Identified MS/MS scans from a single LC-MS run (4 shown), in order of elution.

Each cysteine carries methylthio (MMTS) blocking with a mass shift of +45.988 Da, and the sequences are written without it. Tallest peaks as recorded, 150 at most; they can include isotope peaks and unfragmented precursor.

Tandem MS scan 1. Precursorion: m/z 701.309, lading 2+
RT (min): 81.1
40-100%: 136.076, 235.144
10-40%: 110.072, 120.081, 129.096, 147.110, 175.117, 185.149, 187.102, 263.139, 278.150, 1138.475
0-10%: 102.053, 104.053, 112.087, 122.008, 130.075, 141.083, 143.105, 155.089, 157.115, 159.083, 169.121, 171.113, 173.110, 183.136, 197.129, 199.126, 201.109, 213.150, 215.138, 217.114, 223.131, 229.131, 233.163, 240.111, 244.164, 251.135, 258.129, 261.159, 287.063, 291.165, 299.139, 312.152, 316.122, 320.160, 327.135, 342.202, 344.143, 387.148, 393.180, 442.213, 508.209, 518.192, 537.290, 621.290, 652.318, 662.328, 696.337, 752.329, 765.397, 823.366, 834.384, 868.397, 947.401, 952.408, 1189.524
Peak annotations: immonium Y = 136.076, a_2 = 235.144, y_10 = 1138.475, y_1 = 147.110, b_2 = 263.139, y_2 = 278.150, y_4 = 508.209, y_5 = 621.290, y_7 = 823.366, y_6 = 752.329, y_8 = 952.408, y_3 = 393.180, immonium M = 104.053, int(GEEA) = 387.148, b_3 = 320.160, int(IDD) = 344.143
Candidates, best first:
#1 YVGEEAMIDDMK isolated at M+1	99%
Modified residues: none
Observed mass: 1400.603 Da (M+1 peak)

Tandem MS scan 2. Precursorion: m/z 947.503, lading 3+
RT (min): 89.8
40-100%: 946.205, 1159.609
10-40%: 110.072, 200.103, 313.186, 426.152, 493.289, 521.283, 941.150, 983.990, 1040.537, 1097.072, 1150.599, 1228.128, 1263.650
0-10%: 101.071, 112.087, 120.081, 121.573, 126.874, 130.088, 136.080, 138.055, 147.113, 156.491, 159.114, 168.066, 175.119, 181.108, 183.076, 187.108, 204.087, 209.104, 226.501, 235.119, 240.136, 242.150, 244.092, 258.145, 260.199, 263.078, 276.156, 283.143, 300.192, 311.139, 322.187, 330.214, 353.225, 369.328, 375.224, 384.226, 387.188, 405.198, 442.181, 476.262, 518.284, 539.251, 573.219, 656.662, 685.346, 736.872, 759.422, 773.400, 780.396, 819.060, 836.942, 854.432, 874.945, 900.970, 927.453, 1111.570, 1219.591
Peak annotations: y_20²⁺ = 1159.609, b_2 = 200.103, immonium H = 110.072, b_5 = 521.283, b_19²⁺ = 1040.537, y_20-H2O²⁺ = 1150.599, b_18²⁺ = 983.990, b_20²⁺ = 1097.072, a_5 = 493.289, b_3 = 313.186, y_21²⁺ = 1228.128, precursor-NH3³⁺ = 941.150, y_22²⁺ = 1263.650, y_1 = 147.113, y_4 = 518.284, y_2 = 276.156, b_4 = 384.226, y_6 = 759.422, y_2-H2O = 258.145, y_1-NH3 = 130.088, b_2-NH3 = 183.076, int(AH) = 209.104, y_3-H2O = 387.188, int(HP) = 235.119, int(QI) = 242.150, b_17²⁺ = 927.453, int(IAH) = 322.187, int(AH-CO) = 181.108, immonium Q = 101.071, y_3 = 405.198, immonium R-NH3 = 112.087
Candidates, best first:
#1 AQIAHPGSNIHNNRDDLLLLQLEEK isolated at M+2	99%
Modified residues: none
Observed mass: 2839.487 Da (M+2 peak)

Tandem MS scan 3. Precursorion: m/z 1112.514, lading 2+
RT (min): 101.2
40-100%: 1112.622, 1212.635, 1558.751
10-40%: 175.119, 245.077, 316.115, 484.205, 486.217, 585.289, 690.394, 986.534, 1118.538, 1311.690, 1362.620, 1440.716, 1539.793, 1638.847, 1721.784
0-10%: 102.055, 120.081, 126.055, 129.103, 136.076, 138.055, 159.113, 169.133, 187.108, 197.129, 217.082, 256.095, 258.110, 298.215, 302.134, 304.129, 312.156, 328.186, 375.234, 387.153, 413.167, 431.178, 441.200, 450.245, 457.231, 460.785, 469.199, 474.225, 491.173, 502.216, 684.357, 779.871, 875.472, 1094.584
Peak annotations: y_15 = 1558.751, y_6 = 690.394, int(DEA) = 316.115, y_13 = 1362.620, y_16 = 1721.784, int(DE) = 245.077, b_5-H2O = 484.205, y_1 = 175.119, immonium Y = 136.076, y_15²⁺ = 779.871, b_5 = 502.216, b_3 = 302.134, a_2 = 159.113, b_4-H2O = 413.167, y_9 = 875.472, int(PV-CO) = 169.133, int(PVDE) = 441.200, int(PVD) = 312.156, b_2 = 187.108, b_4 = 431.178, int(DE-CO) = 217.082, immonium F = 120.081, y_3 = 375.234, immonium E = 102.055, int(PV) = 197.129
Candidates, best first:
#1 SVDEAYPVDEENGGAPAFSLR isolated at M+1	99%
Modified residues: none
Observed mass: 2223.013 Da (M+1 peak)

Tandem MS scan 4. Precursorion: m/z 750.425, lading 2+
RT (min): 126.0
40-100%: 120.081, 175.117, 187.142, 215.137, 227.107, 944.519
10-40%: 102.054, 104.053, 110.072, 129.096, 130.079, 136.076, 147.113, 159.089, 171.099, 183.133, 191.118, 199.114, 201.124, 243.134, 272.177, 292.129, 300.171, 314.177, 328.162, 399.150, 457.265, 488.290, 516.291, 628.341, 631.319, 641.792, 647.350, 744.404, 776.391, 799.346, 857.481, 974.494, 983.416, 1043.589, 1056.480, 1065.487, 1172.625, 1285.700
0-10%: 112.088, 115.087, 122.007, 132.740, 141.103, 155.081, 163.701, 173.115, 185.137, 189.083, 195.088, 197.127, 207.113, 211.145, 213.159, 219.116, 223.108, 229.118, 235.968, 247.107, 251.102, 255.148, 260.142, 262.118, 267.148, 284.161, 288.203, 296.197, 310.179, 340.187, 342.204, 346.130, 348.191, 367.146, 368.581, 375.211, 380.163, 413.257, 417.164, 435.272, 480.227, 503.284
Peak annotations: b_2 = 215.137, y_8 = 944.519, a_2 = 187.142, y_1 = 175.117, y_9 = 1043.589, y_6 = 744.404, y_10 = 1172.625, y_4 = 516.291, y_5 = 631.319, y_11 = 1285.700, y_7 = 857.481, immonium E = 102.054, b_4 = 457.265, y_2 = 288.203, int(LEV) = 342.204, b_2-H2O = 197.127, immonium R-NH3 = 112.088
Candidates, best first:
#1 TLLEVSLIDNNLR	99%
Modified residues: none
Observed mass: 1498.835 Da

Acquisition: The specimen is from Gallus gallus. Conditions of this sample: strain: specific-pathogen-free White Leghorn; material: spleen; time: 4 days post-infection. For digestion, trypsin was used. Analysis was carried out on Q Exactive.